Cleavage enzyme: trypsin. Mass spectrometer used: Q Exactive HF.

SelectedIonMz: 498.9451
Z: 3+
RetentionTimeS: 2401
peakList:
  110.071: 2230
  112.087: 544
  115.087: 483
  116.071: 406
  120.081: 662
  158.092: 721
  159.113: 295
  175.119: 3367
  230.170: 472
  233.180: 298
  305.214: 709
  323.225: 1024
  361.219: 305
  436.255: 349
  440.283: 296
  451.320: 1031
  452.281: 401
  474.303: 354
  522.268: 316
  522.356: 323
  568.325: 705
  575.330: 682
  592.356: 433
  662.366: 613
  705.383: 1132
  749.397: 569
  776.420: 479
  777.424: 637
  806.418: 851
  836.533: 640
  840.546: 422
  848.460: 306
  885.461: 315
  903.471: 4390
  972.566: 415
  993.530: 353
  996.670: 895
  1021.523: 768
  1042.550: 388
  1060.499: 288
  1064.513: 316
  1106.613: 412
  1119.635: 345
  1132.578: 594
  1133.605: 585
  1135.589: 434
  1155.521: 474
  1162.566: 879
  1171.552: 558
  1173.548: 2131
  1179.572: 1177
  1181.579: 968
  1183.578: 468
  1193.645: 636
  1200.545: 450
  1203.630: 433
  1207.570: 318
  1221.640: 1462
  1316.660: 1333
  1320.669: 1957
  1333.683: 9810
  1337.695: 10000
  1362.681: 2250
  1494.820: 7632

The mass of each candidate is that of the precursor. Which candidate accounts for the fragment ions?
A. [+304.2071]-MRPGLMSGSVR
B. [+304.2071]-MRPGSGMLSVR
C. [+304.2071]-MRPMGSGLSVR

Candidate B: [+304.2071]-MRPGSGMLSVR. In terms of matched b and y ions, the counts are 8 for A, 11 for B and 9 for C.

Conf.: 99%
Fragment annotation:
imm(R-NH3): 112.09
y1-NH3: 158.09
y1: 175.12
cleaved tag: 305.21
y3: 361.22
b1: 436.26
y4: 474.30
b2-NH3: 575.33
b2: 592.36
y6: 662.37
y7: 749.40
y8: 806.42
y9-H2O: 885.46
y9: 903.47
a7: 993.53
b7: 1021.52
y10-NH3: 1042.55
a9: 1193.65
b9-H2O: 1203.63
b9: 1221.64
precursor: 1494.82